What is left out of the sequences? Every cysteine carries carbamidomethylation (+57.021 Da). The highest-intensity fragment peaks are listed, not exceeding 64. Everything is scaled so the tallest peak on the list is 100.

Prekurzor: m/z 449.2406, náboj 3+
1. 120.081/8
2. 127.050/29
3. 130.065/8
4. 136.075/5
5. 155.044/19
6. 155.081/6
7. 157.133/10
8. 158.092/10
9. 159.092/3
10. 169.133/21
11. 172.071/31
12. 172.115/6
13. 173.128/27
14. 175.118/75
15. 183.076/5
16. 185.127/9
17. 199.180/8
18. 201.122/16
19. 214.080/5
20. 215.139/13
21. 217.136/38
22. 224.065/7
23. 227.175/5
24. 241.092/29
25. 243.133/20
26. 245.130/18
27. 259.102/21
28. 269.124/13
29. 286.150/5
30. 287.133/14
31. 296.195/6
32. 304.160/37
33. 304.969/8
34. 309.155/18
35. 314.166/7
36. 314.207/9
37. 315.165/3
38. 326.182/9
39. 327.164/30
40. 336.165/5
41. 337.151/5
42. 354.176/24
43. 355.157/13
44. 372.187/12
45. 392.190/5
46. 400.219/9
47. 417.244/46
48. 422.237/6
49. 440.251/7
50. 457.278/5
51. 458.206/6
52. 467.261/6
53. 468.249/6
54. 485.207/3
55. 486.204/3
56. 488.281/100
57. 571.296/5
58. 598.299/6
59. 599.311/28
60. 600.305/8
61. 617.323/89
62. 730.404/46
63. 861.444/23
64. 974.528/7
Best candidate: GNSIIMLEALER
Estimated probability: 0.99
Formula: C57H100N16O19S; Theoretical neutral mass: 1344.7071 Da; Cleavages seen: 10 of 11; From protein: Small nuclear ribonucleoprotein G (Snrpg, P62309); Taxon: Mus musculus; Precursor neutral mass: 1344.700 Da; Order not shown by the fragments: G1-N2
Labelled peaks: [(488.281, "y(4)"), (617.323, "y(5)"), (175.118, "y(1)"), (417.244, "y(3)"), (730.404, "y(6)"), (217.136, "int IM-CO"), (304.160, "y(2)"), (172.071, "b(2)"), (241.092, "b(3)-H2O"), (599.311, "y(5)-H2O"), (173.128, "int SI-CO"), (354.176, "b(4)-H2O"), (861.444, "y(7)"), (259.102, "b(3)"), (243.133, "int LE"), (155.044, "b(2)-NH3"), (245.130, "int IM"), (201.122, "int SI"), (287.133, "y(2)-NH3"), (215.139, "int LE-CO"), (355.157, "b(4)-NH3"), (372.187, "b(4)"), (158.092, "y(1)-NH3"), (157.133, "int AL-CO"), (185.127, "int AL"), (400.219, "y(3)-NH3"), (314.207, "int SII"), (199.180, "int II-CO"), (974.528, "y(8)"), (598.299, "b(6)-H2O"), (468.249, "b(5)-NH3"), (467.261, "b(5)-H2O"), (296.195, "int SII-H2O"), (286.150, "y(2)-H2O"), (227.175, "int II"), (315.165, "int NSI")]

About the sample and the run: Material from Mus musculus was analysed. Sample details: material: male germ cells; fraction: fraction 2. Peptides were produced with trypsin as the protease. Data were collected with HCD fragmentation on Q Exactive HF.